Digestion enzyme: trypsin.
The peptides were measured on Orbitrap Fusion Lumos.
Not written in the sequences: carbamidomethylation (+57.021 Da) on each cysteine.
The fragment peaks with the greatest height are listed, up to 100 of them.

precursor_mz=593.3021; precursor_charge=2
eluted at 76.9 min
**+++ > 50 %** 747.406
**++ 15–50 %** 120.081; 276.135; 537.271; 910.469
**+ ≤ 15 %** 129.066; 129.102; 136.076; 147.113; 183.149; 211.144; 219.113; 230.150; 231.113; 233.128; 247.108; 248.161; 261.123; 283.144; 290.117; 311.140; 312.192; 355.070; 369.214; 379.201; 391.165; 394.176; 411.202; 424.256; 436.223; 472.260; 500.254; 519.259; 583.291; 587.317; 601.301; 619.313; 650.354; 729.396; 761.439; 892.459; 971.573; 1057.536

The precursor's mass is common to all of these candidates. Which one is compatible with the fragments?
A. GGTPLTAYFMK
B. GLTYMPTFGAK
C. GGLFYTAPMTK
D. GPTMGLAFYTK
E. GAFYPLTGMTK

Answer: E, GAFYPLTGMTK. Matching b and y ions: 1 for A, 1 for B, 3 for C, 2 for D and 11 for E.

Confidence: secure
Explained peaks: 747.406 is y7, 120.081 is Imm-F, 276.135 is b3, 910.469 is y8, 537.271 is y5, 136.076 is Imm-Y, 283.144 is int. FY-CO, 650.354 is y6, 436.223 is y4, 729.396 is y7-H2O, 500.254 is int. PLTGM, 369.214 is int. PLTG, 248.161 is y2, 183.149 is int. PL-CO, 1057.536 is y9, 601.301 is int. PLTGMT, 211.144 is int. PL, 147.113 is y1, 312.192 is int. PLT, 379.201 is y3, 129.102 is y1-H2O, 129.066 is b2, 519.259 is y5-H2O, 290.117 is int. TGM, 892.459 is y8-H2O, 311.140 is int. FY, 219.113 is int. AF, 261.123 is int. YP, 391.165 is int. TGMT, 233.128 is int. YP-CO, 230.150 is y2-H2O